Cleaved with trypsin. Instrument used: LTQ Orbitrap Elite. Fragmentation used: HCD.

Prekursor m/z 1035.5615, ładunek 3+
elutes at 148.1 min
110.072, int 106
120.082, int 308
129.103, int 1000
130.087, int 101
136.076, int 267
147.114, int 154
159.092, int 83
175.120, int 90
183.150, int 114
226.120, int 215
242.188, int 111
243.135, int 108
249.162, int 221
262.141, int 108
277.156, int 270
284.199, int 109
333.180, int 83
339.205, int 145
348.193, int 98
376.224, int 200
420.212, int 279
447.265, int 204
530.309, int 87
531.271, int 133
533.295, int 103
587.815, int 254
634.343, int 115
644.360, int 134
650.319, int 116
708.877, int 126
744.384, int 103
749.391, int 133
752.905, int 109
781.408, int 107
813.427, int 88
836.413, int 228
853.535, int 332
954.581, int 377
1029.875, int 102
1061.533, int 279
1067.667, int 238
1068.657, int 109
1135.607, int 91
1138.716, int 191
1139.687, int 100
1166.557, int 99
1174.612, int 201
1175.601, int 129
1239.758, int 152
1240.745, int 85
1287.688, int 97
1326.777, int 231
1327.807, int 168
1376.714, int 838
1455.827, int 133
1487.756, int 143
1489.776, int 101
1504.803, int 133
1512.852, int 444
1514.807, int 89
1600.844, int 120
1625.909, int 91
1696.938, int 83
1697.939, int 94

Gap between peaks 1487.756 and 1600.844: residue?
The spacing of 113.088 matches leucine or isoleucine (L/I), whose residue mass is 113.084.

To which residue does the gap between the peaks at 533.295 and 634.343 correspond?
Between the peaks lies a gap of 101.048, matching threonine (T), for which the residue mass is 101.048.

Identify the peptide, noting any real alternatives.
* KGTFTDVSPQLLEALKPIQEQFTISADK 99%

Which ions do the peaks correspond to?
129.103 (y1-H2O), 1376.714 (y12), 120.082 (imm. F), 420.212 (y4), 1061.533 (b10), 587.815 (b11^2), 836.413 (b8), 226.120 (internal PQ), 1174.612 (b11), 147.114 (y1), 339.205 (internal PQL), 1487.756 (b14), 644.360 (b12^2), 531.271 (b10^2), 1504.803 (y13), 749.391 (b7), 708.877 (b13^2), 1600.844 (b15), 650.319 (b6), 634.343 (y6), 242.188 (internal LK), 752.905 (y13^2), 262.141 (y2), 243.135 (internal LE), 781.408 (y7), 744.384 (b14^2), 533.295 (y5), 1029.875 (parent-NH3^3), 130.087 (y1-NH3), 1166.557 (y10), 1287.688 (b12), 333.180 (y3)